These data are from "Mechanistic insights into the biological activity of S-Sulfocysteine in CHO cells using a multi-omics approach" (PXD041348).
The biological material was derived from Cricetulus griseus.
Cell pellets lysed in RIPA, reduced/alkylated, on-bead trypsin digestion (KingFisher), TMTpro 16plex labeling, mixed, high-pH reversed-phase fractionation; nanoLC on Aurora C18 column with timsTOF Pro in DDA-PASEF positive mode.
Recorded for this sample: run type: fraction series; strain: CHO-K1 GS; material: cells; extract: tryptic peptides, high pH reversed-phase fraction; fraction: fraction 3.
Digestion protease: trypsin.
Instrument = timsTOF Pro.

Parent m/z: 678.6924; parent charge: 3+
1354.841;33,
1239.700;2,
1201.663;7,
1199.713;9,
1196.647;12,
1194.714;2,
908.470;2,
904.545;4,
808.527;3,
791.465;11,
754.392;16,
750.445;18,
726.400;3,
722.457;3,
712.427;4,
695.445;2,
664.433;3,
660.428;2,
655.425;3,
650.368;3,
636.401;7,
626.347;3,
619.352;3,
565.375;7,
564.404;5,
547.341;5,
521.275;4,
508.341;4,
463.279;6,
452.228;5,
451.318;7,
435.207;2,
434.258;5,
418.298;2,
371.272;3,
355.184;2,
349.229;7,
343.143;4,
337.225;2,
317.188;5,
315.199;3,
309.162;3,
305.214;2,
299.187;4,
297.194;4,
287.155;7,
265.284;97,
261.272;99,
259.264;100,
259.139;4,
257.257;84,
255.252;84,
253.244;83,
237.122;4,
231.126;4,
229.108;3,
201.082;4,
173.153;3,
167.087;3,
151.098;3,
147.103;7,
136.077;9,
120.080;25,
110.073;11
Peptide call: [+304.2071]-IFANPEDC[+57.0215]AGFGK[+304.2071]
Est. probability: 0.90
Modifications: a TMTpro tag on the N-terminus, carbamidomethylation on C8 and a TMTpro tag on K13; Elemental formula: C79[13C]14H142N18[15N]4O26S; Mass error: +0.8 ppm; Intensity explained: 8%; Measured neutral mass: 2033.055 Da; Stretches of unproven order: F2-A3, P5-A9, G10-F11
Fragment matches: 451.318 -> y1 +K[+304.2071], 508.341 -> y2 +G, 712.427 -> y4 +GF, 418.298 -> b1 +[+304.2071]-I, 636.401 -> b3 +FA, 750.445 -> b4 +N, 120.080 -> immonium F, 305.214 -> cleaved tag